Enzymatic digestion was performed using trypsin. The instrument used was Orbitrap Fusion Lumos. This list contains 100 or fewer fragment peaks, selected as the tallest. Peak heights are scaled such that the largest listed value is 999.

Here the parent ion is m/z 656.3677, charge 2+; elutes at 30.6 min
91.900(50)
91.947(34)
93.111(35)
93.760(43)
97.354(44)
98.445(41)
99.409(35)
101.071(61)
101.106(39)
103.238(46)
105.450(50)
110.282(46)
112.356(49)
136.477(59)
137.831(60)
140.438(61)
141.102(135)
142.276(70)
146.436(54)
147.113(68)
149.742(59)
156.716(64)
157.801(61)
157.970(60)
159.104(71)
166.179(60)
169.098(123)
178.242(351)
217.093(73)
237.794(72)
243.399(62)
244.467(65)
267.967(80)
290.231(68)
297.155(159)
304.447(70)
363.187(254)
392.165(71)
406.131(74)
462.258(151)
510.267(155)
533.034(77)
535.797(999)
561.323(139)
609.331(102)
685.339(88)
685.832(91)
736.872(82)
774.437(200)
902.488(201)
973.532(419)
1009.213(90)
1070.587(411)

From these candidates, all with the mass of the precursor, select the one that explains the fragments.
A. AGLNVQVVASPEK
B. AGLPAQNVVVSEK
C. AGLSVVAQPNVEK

B, peptide AGLPAQNVVVSEK.

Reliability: high
Fragment annotation:
m/z 101.071: a2
m/z 101.106: imm(K)
m/z 141.102: int(PA-CO)
m/z 147.113: y1
m/z 169.098: int(PA)
m/z 297.155: int(PAQ)
m/z 363.187: y3
m/z 462.258: y4
m/z 510.267: int(PAQNV)
m/z 535.797: y10++
m/z 561.323: y5
m/z 774.437: y7
m/z 902.488: y8
m/z 973.532: y9
m/z 1070.587: y10